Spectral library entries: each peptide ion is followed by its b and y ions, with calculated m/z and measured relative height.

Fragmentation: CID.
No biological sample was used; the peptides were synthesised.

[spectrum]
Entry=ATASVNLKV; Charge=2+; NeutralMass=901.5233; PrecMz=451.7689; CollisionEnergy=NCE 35
173.092 -- 33 <b2>
244.129 -- 3 <b3>
246.181 -- 20 <y2>
331.161 -- 8 <b4>
359.265 -- 14 <y3>
365.727 -- 20 <y7++>
393.229 -- 34 <b8++>
416.250 -- 16 <y8++>
430.230 -- 20 <b5>
473.308 -- 19 <y4>
544.273 -- 3 <b6>
572.377 -- 17 <y5>
657.357 -- 17 <b7>
659.409 -- 42 <y6>
730.446 -- 100 <y7>
785.452 -- 39 <b8>

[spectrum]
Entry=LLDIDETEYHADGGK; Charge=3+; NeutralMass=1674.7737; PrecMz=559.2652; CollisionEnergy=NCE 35
227.175 -- 6 <b2>
342.202 -- 3 <b3>
489.220 -- 1 <y9++>
611.255 -- 7 <y11++>
667.797 -- 10 <y12++>
725.310 -- 100 <y13++>
781.852 -- 9 <y14++>

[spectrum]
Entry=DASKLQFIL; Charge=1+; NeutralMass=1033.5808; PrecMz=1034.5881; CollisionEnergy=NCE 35
402.198 -- 3 <b4>
515.282 -- 12 <b5>
643.341 -- 17 <b6>
761.492 -- 4 <y6>
790.409 -- 33 <b7>
848.524 -- 6 <y7>
903.493 -- 100 <b8>
919.561 -- 7 <y8>

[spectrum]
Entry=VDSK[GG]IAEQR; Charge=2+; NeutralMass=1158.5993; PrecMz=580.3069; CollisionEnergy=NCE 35
175.119 -- 5 <y1>
215.103 -- 4 <b2>
302.135 -- 3 <b3>
303.178 -- 40 <y2>
429.743 -- 9 <y6++>
432.220 -- 43 <y3>
473.259 -- 100 <y7++>
493.251 -- 1 <b8++>
503.257 -- 88 <y4>
530.773 -- 23 <y8++>
544.273 -- 17 <b4>
616.341 -- 62 <y5>
657.357 -- 41 <b5>
728.394 -- 27 <b6>
857.436 -- 23 <b7>
858.479 -- 13 <y6>
945.511 -- 10 <y7>
985.495 -- 11 <b8>
1060.538 -- 2 <y8>